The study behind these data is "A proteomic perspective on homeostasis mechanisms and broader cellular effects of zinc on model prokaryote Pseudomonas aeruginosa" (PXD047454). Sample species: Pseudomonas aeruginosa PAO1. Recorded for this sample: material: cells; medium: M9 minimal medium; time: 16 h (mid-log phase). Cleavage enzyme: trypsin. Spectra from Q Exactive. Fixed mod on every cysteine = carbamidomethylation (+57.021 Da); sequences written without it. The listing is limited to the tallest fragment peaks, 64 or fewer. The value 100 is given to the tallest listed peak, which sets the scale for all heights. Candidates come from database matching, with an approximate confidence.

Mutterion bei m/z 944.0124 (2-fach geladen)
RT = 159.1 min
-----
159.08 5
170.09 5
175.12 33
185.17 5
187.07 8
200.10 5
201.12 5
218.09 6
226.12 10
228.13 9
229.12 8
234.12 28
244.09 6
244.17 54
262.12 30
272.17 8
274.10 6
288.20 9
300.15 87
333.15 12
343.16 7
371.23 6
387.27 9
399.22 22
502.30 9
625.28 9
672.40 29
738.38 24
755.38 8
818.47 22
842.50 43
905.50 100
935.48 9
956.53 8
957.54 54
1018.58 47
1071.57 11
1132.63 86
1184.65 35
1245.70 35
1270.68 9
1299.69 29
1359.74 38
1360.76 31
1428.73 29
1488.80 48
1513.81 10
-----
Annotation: y1 (175.12), y2 (288.20), y7 (818.47), y8 (905.50), y9 (1018.58), y10 (1132.63), y11 (1245.70), y12 (1359.74), y13 (1488.80), b2 (187.07), b3 (300.15), b4 (399.22), b7 (755.38), b6-NH3 (625.28), a2 (159.08), a4 (371.23), int. IS (201.12), int. NL (228.13), int. DL (229.12), int. EN (244.09), int. VEN (343.16)
Plausible peptides:
* ADLVENLNISTSQTLLR	99%
Modified residues: none | Molecular formula: C80H139N23O29 | Theoretical neutral mass: 1886.0109 Da | Precursor mass error: -0.3 ppm | Explained intensity: 54% | Bond coverage: 11 of 16 | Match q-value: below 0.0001 | Precursor neutral mass: 1886.010 Da